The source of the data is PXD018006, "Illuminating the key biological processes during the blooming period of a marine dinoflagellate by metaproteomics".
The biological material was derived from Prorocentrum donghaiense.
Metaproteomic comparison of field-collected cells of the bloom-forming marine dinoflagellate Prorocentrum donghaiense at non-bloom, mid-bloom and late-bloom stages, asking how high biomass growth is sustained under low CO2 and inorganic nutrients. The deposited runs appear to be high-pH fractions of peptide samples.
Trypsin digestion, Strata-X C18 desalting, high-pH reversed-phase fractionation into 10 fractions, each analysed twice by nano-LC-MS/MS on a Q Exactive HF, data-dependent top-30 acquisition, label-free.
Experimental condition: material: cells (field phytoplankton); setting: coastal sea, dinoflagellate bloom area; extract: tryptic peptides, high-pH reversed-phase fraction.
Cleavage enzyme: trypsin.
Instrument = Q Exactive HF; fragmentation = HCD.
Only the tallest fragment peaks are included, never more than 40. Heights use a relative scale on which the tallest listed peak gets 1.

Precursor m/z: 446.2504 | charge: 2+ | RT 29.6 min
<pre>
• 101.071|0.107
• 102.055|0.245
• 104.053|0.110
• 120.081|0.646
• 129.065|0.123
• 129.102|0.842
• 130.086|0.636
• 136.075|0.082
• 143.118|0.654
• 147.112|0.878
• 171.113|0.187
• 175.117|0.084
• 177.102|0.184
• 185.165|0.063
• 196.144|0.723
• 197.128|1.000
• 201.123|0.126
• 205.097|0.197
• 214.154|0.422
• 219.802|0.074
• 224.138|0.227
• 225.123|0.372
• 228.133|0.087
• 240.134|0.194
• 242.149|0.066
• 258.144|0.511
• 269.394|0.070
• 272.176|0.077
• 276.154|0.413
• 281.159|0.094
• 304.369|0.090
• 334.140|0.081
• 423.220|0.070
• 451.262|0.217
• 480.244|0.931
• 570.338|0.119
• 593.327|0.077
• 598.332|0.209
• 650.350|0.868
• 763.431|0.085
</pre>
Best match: QLGLGFEK
Est. probability: 99%
Calculated mass: 890.4862 Da; Mass error: +0.1 ppm; Backbone bonds with an ion: 7 of 7; Observed mass: 890.486 Da; Cleavage: one end was not made by the enzyme; Order not shown by the fragments: none
Ions assigned:
147.11	y(1)
276.15	y(2)
423.22	y(3)
480.24	y(4)
593.33	y(5)
650.35	y(6)
763.43	y(7)
242.15	b(2)
129.10	y(1)-H2O
130.09	y(1)-NH3
258.14	y(2)-H2O
224.14	b(2)-H2O
225.12	b(2)-NH3
281.16	b(3)-H2O
451.26	b(5)-H2O
598.33	b(6)-H2O
101.07	a(1)
214.15	a(2)
143.12	int. LG-CO
171.11	int. LG
177.10	int. GF-CO
205.10	int. GF
228.13	int. GLG
334.14	int. GFE
102.06	Imm-E
120.08	Imm-F